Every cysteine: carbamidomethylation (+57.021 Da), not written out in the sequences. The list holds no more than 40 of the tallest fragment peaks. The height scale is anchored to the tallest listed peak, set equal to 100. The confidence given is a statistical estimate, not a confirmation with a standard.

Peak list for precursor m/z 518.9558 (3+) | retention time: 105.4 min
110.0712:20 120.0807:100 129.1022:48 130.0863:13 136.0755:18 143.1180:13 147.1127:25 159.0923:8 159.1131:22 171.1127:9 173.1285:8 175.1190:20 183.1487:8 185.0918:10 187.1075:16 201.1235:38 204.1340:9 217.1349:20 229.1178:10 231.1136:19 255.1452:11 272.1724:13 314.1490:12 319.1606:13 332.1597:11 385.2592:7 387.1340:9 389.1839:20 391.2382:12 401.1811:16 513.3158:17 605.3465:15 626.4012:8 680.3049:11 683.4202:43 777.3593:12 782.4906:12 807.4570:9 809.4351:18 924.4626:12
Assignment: SVEESAGLVGLQLPR
Estimated probability: 0.99
Precursor error: +2.7 ppm
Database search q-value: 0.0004
Observed mass: 1553.846 Da
Peak labels: 159.1131: a2, 175.1190: y1, 187.1075: b2, 255.1452: y2-NH3, 272.1724: y2, 385.2592: y3, 513.3158: y4, 626.4012: y5, 683.4202: y6, 782.4906: y7

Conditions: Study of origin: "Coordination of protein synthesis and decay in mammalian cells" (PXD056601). Species sampled: Mus musculus. Peptides were generated by digestion with trypsin. For these measurements the instrument was Orbitrap Exploris 480 and fragmentation was done by HCD.